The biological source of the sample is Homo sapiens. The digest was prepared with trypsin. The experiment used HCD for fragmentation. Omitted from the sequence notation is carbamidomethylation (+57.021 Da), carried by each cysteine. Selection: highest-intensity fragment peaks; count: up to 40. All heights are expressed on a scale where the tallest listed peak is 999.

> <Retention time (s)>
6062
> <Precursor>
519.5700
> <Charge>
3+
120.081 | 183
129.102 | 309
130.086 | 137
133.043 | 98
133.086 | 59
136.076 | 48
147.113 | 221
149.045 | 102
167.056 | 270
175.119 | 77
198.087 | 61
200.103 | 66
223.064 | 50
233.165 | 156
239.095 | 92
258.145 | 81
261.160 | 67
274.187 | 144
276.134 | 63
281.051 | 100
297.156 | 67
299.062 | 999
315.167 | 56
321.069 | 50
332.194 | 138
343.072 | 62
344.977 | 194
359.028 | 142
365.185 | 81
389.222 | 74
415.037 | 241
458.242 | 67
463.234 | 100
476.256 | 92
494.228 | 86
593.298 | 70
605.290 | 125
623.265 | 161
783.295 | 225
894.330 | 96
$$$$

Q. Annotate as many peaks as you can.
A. y(1) +K (147.113); y(3) +GQ (332.194); y(4) +M (463.234); y(5) +C (623.265); y(6) +C (783.295); b(2) +LF (261.160); b(3) +Q (389.222); b(4) +S (476.256); y(1)-H2O (129.102); y(1)-NH3 (130.086); y(2)-NH3 (258.145); y(3)-NH3 (315.167); y(7)-NH3 (894.330); b(4)-H2O (458.242); a(2) (233.165); immonium F (120.081); immonium C(cam) (133.043)

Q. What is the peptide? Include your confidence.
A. LFQSVAQCCMGQK
Estimated confidence: probable